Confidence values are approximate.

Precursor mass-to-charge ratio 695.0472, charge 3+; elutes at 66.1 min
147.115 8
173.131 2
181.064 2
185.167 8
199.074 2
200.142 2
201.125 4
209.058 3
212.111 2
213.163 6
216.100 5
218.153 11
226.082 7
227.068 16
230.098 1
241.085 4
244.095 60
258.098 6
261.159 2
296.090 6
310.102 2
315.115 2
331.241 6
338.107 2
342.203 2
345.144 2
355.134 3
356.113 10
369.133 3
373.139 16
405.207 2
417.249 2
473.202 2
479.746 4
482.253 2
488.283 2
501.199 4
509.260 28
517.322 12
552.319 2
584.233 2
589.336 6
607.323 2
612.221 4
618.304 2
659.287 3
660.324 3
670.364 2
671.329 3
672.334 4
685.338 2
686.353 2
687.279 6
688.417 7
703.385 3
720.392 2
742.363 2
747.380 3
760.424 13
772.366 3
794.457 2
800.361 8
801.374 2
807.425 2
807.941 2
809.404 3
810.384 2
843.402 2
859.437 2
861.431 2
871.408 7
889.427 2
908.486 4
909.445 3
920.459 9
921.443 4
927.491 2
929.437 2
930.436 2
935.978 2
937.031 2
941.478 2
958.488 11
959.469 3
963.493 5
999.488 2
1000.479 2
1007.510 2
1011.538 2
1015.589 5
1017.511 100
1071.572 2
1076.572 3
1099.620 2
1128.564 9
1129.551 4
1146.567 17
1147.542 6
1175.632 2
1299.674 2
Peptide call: LVEQHIQDIVVHYTFNK (highly likely, 90%)
Theoretical neutral mass: 2082.0898 Da | Cleavages seen: 12 of 16 | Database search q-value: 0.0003 | Taxon: Homo sapiens | Measured neutral mass: 2082.120 Da | Cleavage: one end was not made by the enzyme | Stretches of unproven order: L1-V2, Q7-D8, Y13-F15
Assignments: 147.12 y1 | 261.16 y2 | 672.33 y5 | 809.40 y6 | 405.21 y6++ | 807.43 y13++ | 935.98 y15++ | 213.16 b2 | 342.20 b3 | 607.32 b5 | 720.39 b6 | 963.49 b8 | 482.25 b8++ | 1076.57 b9 | 1175.63 b10 | 703.39 b6-NH3 | 185.17 a2

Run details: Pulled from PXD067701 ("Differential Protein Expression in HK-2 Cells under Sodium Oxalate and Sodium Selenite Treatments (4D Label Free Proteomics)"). Taxonomy: Homo sapiens. Enzyme: trypsin. How were the spectra acquired? On Q Exactive, using HCD.